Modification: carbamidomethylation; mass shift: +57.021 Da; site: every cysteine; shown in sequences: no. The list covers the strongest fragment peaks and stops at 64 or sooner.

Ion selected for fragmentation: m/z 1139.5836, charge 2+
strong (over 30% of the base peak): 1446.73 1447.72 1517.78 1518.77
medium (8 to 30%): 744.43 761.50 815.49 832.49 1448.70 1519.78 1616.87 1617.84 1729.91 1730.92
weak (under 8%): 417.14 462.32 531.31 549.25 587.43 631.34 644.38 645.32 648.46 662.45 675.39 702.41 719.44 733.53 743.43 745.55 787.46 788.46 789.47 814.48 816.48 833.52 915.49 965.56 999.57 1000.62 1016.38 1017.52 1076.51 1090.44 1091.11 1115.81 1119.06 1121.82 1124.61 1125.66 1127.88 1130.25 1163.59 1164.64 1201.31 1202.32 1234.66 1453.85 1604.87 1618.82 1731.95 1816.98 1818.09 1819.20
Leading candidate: YINSAIVAPDAFDIINVEADK
Probability correct: 99%
Not ruled out: n/a
Elemental formula: C103H160N24O34; Error: -0.1 ppm; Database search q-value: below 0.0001; Measured neutral mass: 2277.153 Da; Order not fixed by the main ion series: Y1-A5, P9-A11, F12-I14, N16-V17, E18-K21
Ions assigned: y4 at 462.32, y6 at 675.39, y7 at 788.46, y10 at 1163.59, y13 at 1446.73, y14 at 1517.78, y15 at 1616.87, y16 at 1729.91, b5 at 549.25, b6 at 662.45, b7 at 761.50, b8 at 832.49, b17 at 1816.98, y9-NH3 at 999.57, b5-H2O at 531.31, b6-H2O at 644.38, b6-NH3 at 645.32, b7-H2O at 743.43, b7-NH3 at 744.43, b8-H2O at 814.48, b8-NH3 at 815.49, a7 at 733.53, b7-NH3 isotope at 745.55, b8-NH3 isotope at 816.48, b8 isotope at 833.52, y9-NH3 isotope at 1000.62, y10 isotope at 1164.64, y13 isotope at 1447.72, y14 isotope at 1518.77, y15 isotope at 1617.84, y16 isotope at 1730.92, b17 isotope at 1818.09

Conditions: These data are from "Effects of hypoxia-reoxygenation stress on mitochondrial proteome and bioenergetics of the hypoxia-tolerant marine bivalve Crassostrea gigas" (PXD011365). This sample is of Magallana gigas origin. Digestion of the proteins employed trypsin. Fragment tolerance: 0.5 m/z.